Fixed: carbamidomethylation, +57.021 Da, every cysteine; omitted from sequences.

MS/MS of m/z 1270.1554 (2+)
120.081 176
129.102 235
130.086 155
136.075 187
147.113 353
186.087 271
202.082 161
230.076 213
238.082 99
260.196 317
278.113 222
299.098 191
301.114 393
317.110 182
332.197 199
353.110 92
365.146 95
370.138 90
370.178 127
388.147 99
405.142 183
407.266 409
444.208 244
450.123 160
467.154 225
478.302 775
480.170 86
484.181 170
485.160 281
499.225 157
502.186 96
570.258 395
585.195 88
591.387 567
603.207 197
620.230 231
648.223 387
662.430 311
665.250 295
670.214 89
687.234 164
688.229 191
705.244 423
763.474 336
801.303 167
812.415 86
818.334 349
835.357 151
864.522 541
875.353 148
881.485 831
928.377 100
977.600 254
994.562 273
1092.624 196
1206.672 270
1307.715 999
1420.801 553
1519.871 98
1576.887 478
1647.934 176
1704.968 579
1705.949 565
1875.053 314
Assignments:
120.081  F immonium
129.102  y1-18
130.086  y1-17
136.075  Y immonium
147.113  y1
186.087  b2
202.082  int(SN)
230.076  int(ND)
260.196  y2
278.113  int(NY)
299.098  int(NDS-18)
301.114  b3
317.110  int(NDS)
332.197  int(LAF)
365.146  int(SNY)
370.138  b4-18
388.147  b4
407.266  y3
444.208  int(ITND)
478.302  y4
480.170  int(DSNY)
484.181  b5-18
485.160  b5-17
502.186  b5
591.387  y5
648.223  b6-17
662.430  y6
665.250  b6
705.244  b7-17
763.474  y7
818.334  b8-17
835.357  b8
864.522  y8
875.353  b9-17
977.600  y9
1092.624  y10
1206.672  y11
1307.715  y12
1420.801  y13
1519.871  y14
1576.887  y15
1647.934  y16
1704.968  y17
1875.053  y19
Proposed peptide: ANDSNYGLGAGVITNDITTALAFIK 0.99
Modified residues: none; Chemical formula: C112H179N29O38; Theoretical neutral mass: 2538.2966 Da; Explained intensity: 75%; Backbone bonds with an ion: 22 of 24; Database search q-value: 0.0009

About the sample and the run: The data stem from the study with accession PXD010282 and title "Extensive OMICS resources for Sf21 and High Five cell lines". The study's record names Spodoptera frugiperda and Trichoplusia ni. The digestion used trypsin. Where isotope peaks gave a fragment's charge, it was converted to its singly charged m/z.